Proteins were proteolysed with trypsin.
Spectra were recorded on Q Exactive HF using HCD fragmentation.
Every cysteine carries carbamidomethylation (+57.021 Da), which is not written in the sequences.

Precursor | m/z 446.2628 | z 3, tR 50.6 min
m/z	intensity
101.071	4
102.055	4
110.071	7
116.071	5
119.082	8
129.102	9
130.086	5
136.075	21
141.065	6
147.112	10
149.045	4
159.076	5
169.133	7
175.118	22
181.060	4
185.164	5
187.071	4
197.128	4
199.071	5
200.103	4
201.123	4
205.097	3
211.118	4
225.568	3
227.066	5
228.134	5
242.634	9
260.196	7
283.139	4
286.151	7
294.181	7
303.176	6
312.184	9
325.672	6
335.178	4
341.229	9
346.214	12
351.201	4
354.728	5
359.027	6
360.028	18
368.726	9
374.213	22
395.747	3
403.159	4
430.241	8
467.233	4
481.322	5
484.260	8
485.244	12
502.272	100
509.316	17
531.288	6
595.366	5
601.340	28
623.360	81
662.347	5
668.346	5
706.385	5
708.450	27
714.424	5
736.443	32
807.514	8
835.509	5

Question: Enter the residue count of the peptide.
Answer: The peptide has 12 residues.

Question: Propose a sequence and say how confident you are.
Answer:
  ARLPANLVQAQR 99%

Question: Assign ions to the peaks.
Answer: 101.071 immonium Q | 175.118 y1 | 200.103 internal QA | 211.118 b2-17 | 228.134 internal NL | 283.139 internal PAN | 286.151 y2-17 | 303.176 y2 | 312.184 b6^2 | 341.229 b3 | 368.726 b7^2 | 374.213 y3 | 481.322 a5 | 484.260 y4-18 | 485.244 y4-17 | 502.272 y4 | 509.316 b5 | 595.366 a6 | 601.340 y5 | 623.360 b6 | 708.450 a7 | 714.424 y6 | 736.443 b7 | 807.514 a8 | 835.509 b8